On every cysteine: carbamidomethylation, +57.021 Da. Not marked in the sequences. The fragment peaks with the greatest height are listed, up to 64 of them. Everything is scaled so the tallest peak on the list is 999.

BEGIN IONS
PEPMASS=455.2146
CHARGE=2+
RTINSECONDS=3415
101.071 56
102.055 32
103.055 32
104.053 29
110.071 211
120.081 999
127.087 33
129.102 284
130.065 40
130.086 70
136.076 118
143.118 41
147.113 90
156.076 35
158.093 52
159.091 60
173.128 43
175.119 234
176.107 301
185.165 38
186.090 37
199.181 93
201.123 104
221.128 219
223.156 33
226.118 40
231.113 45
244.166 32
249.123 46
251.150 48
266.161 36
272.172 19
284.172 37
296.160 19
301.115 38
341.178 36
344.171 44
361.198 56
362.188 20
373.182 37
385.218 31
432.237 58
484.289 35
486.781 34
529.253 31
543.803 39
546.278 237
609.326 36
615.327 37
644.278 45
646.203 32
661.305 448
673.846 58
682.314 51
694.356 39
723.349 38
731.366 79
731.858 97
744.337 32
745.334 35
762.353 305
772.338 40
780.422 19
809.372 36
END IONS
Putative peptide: FTDNAWR 0.99
Chemical formula: C41H56N12O12 | Explained intensity: 51% | Bonds covered: 6 of 6 | Protein: WD repeat-containing protein 35 (WDR35, Q9P2L0) | Location: 1019-1025 | Neutral mass: 908.415 Da
Matched peaks: imm. F = 120.081; y1-17 = 158.093; imm. W = 159.091; y1 = 175.119; a2 = 221.128; b2-18 = 231.113; b2 = 249.123; internal DNA = 301.115; y2-17 = 344.171; y2 = 361.198; y3 = 432.237; y4-17 = 529.253; y4 = 546.278; y5-17 = 644.278; y5 = 661.305; y6-18 = 744.337; y6 = 762.353

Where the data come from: The sample derives from Homo sapiens. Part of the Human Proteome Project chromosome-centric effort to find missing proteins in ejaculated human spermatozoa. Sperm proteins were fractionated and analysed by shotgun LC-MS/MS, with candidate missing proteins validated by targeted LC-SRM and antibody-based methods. Sample details: material: ejaculated spermatozoa. Peptides were produced with trypsin as the protease. Peptides were fragmented with HCD.